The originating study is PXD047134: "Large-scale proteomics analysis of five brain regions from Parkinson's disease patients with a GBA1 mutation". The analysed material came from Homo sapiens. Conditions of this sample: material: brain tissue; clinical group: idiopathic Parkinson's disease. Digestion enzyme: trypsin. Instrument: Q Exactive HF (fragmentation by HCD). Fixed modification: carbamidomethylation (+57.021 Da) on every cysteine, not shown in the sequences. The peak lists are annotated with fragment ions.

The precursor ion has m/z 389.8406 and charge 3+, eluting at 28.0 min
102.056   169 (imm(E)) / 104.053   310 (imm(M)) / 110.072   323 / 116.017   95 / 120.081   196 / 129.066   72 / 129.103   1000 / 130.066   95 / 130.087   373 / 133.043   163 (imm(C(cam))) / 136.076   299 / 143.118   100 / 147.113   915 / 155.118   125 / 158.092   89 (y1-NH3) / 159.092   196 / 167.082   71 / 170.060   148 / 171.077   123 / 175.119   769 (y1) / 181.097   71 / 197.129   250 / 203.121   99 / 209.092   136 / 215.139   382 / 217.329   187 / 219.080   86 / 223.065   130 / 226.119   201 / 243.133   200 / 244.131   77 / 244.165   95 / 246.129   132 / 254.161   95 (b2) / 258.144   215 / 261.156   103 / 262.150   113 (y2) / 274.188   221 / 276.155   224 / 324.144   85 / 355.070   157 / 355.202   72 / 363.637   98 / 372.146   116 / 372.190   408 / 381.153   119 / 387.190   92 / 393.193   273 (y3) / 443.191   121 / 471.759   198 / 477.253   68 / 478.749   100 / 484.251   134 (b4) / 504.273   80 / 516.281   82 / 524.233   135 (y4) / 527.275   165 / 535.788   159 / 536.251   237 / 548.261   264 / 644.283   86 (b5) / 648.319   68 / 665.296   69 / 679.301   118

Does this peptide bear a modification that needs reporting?
Modifications to report: none.

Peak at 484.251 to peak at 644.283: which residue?
The two peaks differ by 160.032; this matches cysteine (C) with carbamidomethylation, residue mass 160.031.

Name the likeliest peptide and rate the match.
1) RPTECMMSR (very high)

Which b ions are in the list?
b2, b4 and b5.

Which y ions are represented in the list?
y1, y2, y3 and y4.

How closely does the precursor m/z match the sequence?
The error is +0.4 ppm, given a calculated m/z of 389.8404.

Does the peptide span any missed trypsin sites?
Zero.